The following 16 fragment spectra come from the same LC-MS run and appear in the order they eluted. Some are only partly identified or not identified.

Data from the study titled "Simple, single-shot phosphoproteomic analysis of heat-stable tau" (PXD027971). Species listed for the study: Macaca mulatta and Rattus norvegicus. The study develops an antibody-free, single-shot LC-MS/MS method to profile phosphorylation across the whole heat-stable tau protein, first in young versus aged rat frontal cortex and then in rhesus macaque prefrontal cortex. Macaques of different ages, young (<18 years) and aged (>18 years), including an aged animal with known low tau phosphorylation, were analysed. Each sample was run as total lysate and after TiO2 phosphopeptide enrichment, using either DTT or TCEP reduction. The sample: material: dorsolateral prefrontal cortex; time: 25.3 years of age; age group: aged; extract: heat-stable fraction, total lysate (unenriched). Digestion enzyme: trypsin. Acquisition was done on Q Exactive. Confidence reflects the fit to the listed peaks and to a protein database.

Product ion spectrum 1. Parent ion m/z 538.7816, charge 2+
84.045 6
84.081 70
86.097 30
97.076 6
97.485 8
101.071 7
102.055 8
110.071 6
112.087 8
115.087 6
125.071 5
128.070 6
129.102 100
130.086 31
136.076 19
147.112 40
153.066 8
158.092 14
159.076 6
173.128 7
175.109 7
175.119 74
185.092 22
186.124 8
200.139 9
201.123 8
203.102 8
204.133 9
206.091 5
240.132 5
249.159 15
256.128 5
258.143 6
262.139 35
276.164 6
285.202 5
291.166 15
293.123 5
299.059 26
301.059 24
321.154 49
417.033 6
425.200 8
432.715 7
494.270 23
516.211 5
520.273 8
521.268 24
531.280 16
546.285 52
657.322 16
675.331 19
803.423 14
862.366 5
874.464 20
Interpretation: TTAKEPSASGK
Certainty: near certain
Close rivals: n/a
Interpreted peaks: y1 147.112, y2 204.133, y3 291.166, y6 546.285, y7 675.331, y8 803.423, y9 874.464, b2 203.102, b5 531.280, y1-H2O 129.102, y1-NH3 130.086, y2-H2O 186.124, y7-H2O 657.322, b2-H2O 185.092, b3-H2O 256.128, a2 175.109, imm. E-H2O 84.045, imm. K-NH3 84.081, imm. E 102.055

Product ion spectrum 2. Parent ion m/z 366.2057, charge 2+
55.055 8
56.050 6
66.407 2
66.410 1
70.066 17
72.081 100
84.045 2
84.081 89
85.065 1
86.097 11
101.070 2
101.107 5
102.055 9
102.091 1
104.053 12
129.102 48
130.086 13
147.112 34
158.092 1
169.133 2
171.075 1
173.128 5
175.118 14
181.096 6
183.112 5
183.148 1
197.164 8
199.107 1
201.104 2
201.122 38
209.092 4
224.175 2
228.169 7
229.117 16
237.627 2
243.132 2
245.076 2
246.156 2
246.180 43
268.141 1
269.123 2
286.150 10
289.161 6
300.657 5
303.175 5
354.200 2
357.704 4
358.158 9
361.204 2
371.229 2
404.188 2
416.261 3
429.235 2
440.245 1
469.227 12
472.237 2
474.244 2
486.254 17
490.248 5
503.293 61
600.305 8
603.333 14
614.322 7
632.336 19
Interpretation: IDLSGAR
Certainty: toss-up
Close rivals: LDLSGAR (toss-up)
The I/L forms fit the peaks equally well.
Interpreted peaks under the best match: y1 175.118, y2 246.156, y3 303.175, y5 503.293, b2 229.117, b4 429.235, b5 486.254, y1-NH3 158.092, y3-NH3 286.150, y6-H2O 600.305, y6-H2O++ 300.657, a2 201.122, imm. L/I 86.097

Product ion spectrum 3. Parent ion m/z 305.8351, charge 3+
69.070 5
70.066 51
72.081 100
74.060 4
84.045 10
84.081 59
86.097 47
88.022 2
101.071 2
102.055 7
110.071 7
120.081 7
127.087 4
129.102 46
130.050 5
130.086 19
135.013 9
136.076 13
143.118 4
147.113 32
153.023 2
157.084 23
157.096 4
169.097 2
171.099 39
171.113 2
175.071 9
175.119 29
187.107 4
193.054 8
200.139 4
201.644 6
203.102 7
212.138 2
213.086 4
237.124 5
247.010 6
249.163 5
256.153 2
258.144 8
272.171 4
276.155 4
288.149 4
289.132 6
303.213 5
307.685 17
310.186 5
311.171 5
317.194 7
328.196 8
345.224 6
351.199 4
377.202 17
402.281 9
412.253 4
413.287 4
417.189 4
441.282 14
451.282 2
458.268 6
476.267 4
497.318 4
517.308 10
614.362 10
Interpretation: VDSPDVKR
Certainty: near certain
Close rivals: n/a
Interpreted peaks: y1 175.119, y2 303.213, y3 402.281, y3++ 201.644, y4 517.308, y5 614.362, y5++ 307.685, y6++ 351.199, a2 187.107, imm. P 70.066, imm. V 72.081, imm. K-NH3 84.081

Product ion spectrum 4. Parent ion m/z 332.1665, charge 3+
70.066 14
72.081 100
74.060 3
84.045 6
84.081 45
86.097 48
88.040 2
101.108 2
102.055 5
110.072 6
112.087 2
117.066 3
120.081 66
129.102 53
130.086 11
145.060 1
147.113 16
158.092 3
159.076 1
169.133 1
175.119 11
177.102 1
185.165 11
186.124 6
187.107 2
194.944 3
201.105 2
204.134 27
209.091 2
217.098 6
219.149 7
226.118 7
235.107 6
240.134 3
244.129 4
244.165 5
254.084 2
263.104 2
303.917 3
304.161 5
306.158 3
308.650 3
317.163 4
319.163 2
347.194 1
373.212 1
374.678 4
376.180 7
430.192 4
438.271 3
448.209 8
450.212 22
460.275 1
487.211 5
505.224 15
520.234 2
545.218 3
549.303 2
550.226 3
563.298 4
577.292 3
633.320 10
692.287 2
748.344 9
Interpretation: VFDKEGDGK
Certainty: near certain
Close rivals: n/a
Interpreted peaks: y1 147.113, y1++ 74.060, y2 204.134, y3 319.163, y4 376.180, y5 505.224, y6 633.320, y6++ 317.163, y7 748.344, y7++ 374.678, y8++ 448.209, y1-H2O 129.102, y1-NH3 130.086, y2-H2O 186.124, y2-NH3 187.107, y5-H2O 487.211, y6-NH3++ 308.650, a2 219.149, FD-CO internal 235.107, DK internal 244.129, FD internal 263.104, DKEG internal 430.192, imm. V 72.081, imm. E-H2O 84.045, imm. K-NH3 84.081, imm. D 88.040, imm. K 101.108, imm. E 102.055, imm. F 120.081

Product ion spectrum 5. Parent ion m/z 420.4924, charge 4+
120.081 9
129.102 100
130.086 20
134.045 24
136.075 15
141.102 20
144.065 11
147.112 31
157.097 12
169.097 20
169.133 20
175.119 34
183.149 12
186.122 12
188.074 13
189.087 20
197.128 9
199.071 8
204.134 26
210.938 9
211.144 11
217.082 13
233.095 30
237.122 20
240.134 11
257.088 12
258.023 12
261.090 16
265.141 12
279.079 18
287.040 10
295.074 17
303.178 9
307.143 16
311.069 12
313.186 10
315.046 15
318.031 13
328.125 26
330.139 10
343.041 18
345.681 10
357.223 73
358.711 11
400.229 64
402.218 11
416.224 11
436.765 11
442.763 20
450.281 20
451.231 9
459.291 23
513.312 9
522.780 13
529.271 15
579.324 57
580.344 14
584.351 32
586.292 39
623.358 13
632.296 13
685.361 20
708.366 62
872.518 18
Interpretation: VPPAADGKAPSTKPSKK
Certainty: very likely
Close rivals: n/a
Interpreted peaks: y1 147.112, y4 459.291, y8 872.518, y8++ 436.765, b2 197.128, y1-H2O 129.102, y1-NH3 130.086, a2 169.133

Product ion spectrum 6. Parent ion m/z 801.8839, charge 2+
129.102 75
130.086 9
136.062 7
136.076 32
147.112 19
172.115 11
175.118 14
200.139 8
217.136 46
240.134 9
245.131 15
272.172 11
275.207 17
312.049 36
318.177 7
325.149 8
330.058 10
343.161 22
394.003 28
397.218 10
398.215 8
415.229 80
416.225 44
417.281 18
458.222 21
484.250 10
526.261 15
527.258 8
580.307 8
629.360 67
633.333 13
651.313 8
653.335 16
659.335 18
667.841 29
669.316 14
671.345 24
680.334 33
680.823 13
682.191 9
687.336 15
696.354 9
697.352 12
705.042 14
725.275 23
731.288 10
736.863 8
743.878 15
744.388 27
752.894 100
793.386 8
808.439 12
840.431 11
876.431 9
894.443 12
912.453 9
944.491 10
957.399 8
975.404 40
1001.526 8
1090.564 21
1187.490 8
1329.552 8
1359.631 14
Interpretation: IGS[+79.9663]TENLKHQPGGGK
Certainty: very likely
Close rivals: n/a
Interpreted peaks: y1 147.112, y4 318.177, y5 415.229, y8 808.439, y12++ 633.333, y1-H2O 129.102, y1-NH3 130.086, y6-NH3 526.261, y13-H3PO4++ 667.841, y14-H3PO4++ 696.354, b3-H3PO4 240.134, b7-H3PO4 697.352, b10-H3PO4 1090.564, precursor-H3PO4++ 752.894, TENL internal 458.222
Probably co-isolated: MLGGDEEKDPDAAKK, charge 2, m/z 802.38; its peaks: b2 245.131, y2 275.207, y4 417.281, y6 629.360, y7 744.388, b9 975.404, y9 1001.526, b11 1187.490, b13 1329.552, y13 1359.631

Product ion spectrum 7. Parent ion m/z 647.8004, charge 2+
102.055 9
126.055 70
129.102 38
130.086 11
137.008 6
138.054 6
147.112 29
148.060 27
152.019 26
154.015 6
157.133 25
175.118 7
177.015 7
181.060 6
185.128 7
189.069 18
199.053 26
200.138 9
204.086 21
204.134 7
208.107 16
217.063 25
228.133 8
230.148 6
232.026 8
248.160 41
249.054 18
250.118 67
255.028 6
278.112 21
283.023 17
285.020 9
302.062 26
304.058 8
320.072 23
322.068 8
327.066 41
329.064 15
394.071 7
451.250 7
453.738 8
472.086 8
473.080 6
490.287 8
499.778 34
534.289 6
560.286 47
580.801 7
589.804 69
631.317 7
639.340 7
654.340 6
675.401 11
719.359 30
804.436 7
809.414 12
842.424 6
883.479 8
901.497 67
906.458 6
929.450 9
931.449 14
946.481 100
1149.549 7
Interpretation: [+42.0106]-SS[+79.9663]PPEGKLETK
Certainty: very likely
Close rivals: n/a
Interpreted peaks: y1 147.112, y2 248.160, y4 490.287, y6 675.401, y7 804.436, y8 901.497, y8++ 451.250, y9++ 499.778, y1-H2O 129.102, y1-NH3 130.086, y2-H2O 230.148, y8-H2O 883.479, y10-H3PO4++ 534.289, a1 102.055

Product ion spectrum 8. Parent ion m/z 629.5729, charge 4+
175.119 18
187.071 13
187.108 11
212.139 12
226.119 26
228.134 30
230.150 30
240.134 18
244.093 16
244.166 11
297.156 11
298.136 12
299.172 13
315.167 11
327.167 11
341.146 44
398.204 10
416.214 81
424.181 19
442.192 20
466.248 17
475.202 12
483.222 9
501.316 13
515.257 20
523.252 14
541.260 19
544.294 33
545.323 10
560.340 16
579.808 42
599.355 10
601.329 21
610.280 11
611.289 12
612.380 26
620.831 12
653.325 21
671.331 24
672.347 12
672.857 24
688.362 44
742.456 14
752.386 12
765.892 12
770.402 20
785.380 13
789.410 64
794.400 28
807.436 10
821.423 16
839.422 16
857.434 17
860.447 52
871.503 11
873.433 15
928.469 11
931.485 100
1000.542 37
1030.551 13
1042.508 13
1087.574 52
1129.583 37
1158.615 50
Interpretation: TKPQDTVSAGGESVAGVAATSGKPGDK
Certainty: near certain
Close rivals: n/a
Interpreted peaks: y4 416.214, y6 601.329, y7 688.362, y8 789.410, y9 860.447, y10 931.485, y10++ 466.248, y11 1030.551, y12 1087.574, y12++ 544.294, y13 1158.615, y13++ 579.808, y15++ 672.857, y17++ 765.892, y18++ 794.400, y20++ 873.433, b2 230.150, b4++ 228.134, b6 671.331, b7 770.402, b8 857.434, b9 928.469, b11 1042.508, y4-H2O 398.204, y14-NH3++ 620.831, b2-H2O 212.139, b6-H2O 653.325, b6-H2O++ 327.167, b7-H2O 752.386, b8-H2O 839.422, GE internal 187.071, VS internal 187.108, PQ internal 226.119, QD internal 244.093, AGVA internal 299.172, VSAG internal 315.167, PQD internal 341.146, PQDT internal 442.192, PQDTV internal 541.260

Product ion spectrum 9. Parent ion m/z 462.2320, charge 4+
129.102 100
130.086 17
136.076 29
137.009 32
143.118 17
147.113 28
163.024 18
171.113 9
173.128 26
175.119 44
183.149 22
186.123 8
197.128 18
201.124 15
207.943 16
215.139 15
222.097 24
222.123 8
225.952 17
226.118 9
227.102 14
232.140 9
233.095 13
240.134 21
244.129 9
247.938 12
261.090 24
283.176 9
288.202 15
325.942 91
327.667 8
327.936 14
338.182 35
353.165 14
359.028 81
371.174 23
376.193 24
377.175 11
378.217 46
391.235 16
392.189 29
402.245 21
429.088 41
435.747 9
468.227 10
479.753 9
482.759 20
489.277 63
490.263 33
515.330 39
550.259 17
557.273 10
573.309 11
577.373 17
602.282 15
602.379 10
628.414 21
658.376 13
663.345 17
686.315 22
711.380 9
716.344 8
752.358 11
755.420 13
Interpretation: [-17.0265]-QKMPEDGLSDDKKPFK
Certainty: very likely
Close rivals: n/a
Interpreted peaks: y1 147.113, y3 391.235, y8++ 482.759, b2 240.134, b3 371.174, b4 468.227, y1-H2O 129.102, y1-NH3 130.086, b2-H2O 222.123, b3-H2O 353.165

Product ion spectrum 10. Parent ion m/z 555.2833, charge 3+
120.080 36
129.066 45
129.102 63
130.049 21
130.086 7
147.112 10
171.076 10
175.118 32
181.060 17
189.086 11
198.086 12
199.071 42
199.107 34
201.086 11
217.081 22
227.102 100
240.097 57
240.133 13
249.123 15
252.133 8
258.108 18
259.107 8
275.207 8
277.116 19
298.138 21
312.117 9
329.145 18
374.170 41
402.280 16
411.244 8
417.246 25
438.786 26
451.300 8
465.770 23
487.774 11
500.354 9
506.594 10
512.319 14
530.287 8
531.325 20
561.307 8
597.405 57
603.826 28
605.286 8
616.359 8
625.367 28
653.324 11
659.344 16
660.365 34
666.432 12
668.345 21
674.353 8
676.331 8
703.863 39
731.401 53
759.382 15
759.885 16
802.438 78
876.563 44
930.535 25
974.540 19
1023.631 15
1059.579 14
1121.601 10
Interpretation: EMLTMQKAIEPTGSK
Certainty: very likely
Close rivals: n/a
Interpreted peaks: y1 147.112, y7 731.401, y8 802.438, y9 930.535, y9++ 465.770, b14++ 759.382, y1-H2O 129.102, y1-NH3 130.086, b14++ isotope 759.885

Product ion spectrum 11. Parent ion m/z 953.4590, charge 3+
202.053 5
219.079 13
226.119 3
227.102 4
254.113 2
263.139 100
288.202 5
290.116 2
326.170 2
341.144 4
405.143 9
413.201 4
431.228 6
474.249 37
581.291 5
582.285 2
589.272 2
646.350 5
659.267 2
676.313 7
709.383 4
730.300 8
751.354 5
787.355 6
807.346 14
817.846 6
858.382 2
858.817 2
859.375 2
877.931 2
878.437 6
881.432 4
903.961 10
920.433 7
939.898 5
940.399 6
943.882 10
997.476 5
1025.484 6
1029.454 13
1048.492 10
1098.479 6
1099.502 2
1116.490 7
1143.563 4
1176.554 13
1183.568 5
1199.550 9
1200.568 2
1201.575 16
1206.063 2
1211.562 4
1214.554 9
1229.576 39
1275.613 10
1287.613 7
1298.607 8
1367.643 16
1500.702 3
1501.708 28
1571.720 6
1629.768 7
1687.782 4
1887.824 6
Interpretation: VVGDRENGSDSLPSSAGSGDKPLSDPAPF
Certainty: very likely
Close rivals: n/a
Interpreted peaks: y2 263.139, y4 431.228, y11 1143.563, y13 1287.613, y17 1629.768, b10 1029.454, b11 1116.490, b12 1229.576, b15 1500.702, b16 1571.720, b18++ 858.382, b20 1887.824, b25++ 1214.554, b27++ 1298.607, b11-H2O 1098.479, b12-H2O 1211.562, b25-NH3++ 1206.063, a12 1201.575, DSLP internal 413.201, PLSDPA internal 581.291

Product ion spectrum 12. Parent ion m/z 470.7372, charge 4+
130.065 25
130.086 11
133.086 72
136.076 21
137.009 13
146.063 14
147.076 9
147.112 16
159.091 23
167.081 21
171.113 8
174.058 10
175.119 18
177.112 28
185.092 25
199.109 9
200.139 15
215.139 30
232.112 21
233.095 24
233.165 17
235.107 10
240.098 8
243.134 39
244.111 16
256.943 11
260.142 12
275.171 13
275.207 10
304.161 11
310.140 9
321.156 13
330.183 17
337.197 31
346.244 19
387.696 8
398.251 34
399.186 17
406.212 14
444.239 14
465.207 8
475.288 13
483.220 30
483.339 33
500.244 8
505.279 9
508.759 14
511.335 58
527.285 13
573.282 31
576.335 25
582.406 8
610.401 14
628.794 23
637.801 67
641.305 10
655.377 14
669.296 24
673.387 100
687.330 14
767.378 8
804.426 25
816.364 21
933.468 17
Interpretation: EQKDWFIEMPTEAKK
Certainty: near certain
Close rivals: n/a
Interpreted peaks: y1 147.112, y2 275.207, y3 346.244, y4 475.288, y5 576.335, y6 673.387, y6++ 337.197, y7 804.426, y8 933.468, y1-NH3 130.086, y6-H2O 655.377, b2-H2O 240.098, b3-NH3++ 185.092, b4-H2O 483.220, b5-H2O 669.296, b6-H2O 816.364, PTEA internal 399.186, PTEAK internal 527.285, imm. W 159.091

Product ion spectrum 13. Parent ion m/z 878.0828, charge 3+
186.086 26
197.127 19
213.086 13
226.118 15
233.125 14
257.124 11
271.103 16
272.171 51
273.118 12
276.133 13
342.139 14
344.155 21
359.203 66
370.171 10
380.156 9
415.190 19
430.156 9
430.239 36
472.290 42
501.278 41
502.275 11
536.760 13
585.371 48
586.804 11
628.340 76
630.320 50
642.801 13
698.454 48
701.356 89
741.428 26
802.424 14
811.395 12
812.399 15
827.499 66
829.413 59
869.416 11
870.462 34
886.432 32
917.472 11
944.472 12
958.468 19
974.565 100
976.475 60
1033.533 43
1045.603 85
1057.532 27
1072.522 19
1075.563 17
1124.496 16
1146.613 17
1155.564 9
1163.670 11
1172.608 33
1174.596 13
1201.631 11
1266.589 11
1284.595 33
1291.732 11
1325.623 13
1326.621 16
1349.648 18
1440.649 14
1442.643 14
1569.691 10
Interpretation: S[+79.9663]NSAPLIHGLSDTSPVFQAEAPSAR
Certainty: likely
Close rivals: SNS[+79.9663]APLIHGLSDTSPVFQAEAPSAR (long shot)
The fragments leave the site open.
Interpreted peaks under the best match: y4 430.239, y5 501.278, y6 630.320, y7 701.356, y8 829.413, y9 976.475, y11 1172.608, y11++ 586.804, y8-H2O 811.395, y9-H2O 958.468, y10-H2O 1057.532, b3-H3PO4 271.103, b4-H3PO4 342.139, b8-H3PO4 802.424, NSA internal 273.118, NSAP internal 370.171

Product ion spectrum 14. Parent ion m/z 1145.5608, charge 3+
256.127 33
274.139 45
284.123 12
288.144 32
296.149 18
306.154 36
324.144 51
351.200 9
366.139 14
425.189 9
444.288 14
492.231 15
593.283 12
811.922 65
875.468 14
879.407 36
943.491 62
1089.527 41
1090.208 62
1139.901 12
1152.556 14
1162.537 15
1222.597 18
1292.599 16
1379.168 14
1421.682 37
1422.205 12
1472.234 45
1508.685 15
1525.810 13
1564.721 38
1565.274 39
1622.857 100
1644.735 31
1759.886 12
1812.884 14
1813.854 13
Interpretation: APHWTSAQLTEASAHSHPPEIKDQGGAGEGLVR
Certainty: very likely
Close rivals: n/a
Interpreted peaks: y4 444.288, y7++ 351.200, y10 943.491, y15 1525.810, y16 1622.857, y16++ 811.922, y17 1759.886, y28++ 1421.682, y29++ 1472.234, y30++ 1565.274, y31+++ 1089.527, b3 306.154, b4 492.231, b5 593.283, b8 879.407, b11 1222.597, b3-H2O 288.144, precursor-NH3+++ 1139.901, HW-CO internal 296.149, HW internal 324.144, HWT internal 425.189

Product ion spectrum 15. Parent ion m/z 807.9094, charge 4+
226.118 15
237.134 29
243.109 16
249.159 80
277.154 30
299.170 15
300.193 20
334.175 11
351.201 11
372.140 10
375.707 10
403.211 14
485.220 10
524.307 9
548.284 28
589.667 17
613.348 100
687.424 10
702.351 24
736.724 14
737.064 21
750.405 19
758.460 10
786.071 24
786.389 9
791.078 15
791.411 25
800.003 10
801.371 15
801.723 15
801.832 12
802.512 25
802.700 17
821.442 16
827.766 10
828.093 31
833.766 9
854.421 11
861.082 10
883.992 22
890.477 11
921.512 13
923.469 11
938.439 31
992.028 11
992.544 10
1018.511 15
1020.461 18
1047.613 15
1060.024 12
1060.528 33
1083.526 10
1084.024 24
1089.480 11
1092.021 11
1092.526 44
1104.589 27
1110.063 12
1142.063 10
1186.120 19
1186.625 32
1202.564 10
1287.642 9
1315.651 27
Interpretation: YLGQGLQYGS[+79.9663]VTDLRHPTDLLAHPLPMR
Certainty: very likely
Close rivals: n/a
Interpreted peaks: y3 403.211, y5 613.348, y6 750.405, y6++ 375.707, y7 821.442, y9 1047.613, y9++ 524.307, y15++ 883.992, y15+++ 589.667, y17++ 992.028, b2 277.154, b3 334.175, y20-H3PO4++ 1104.589, y21-H3PO4++ 1186.120, a2 249.159, GQG internal 243.109, LGQ internal 299.170, y21-H3PO4++ isotope 1186.625

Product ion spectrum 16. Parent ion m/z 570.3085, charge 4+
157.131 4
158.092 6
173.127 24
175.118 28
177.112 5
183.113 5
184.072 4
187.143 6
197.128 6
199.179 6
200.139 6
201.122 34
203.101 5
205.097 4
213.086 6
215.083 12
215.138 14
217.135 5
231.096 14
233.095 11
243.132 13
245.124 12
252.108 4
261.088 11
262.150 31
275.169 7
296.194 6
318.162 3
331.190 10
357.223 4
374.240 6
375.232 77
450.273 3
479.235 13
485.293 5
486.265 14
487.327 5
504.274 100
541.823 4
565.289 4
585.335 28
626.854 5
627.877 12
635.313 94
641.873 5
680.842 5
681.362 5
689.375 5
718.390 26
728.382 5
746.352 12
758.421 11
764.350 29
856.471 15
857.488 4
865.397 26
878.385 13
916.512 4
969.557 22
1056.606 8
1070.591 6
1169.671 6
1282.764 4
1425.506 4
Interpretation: VTIKKEDLELIMTEMEISR
Certainty: near certain
Close rivals: n/a
Interpreted peaks: y1 175.118, y2 262.150, y3 375.232, y4 504.274, y5 635.313, y5++ 318.162, y6 764.350, y7 865.397, b2 201.122, b9 1056.606, b10 1169.671, b10++ 585.335, b11 1282.764, b11++ 641.873, y1-NH3 158.092, y2-NH3 245.124, y3-H2O 357.223, y4-H2O 486.265, y6-H2O 746.352, b2-H2O 183.113, b3-H2O 296.194, a2 173.127, TI-CO internal 187.143, TI-H2O internal 197.128, TE-CO internal 203.101, MT-CO internal 205.097, TE-H2O internal 213.086, MT-H2O internal 215.083, TI internal 215.138, TE internal 231.096, MT internal 233.095, LE internal 243.132, EM internal 261.088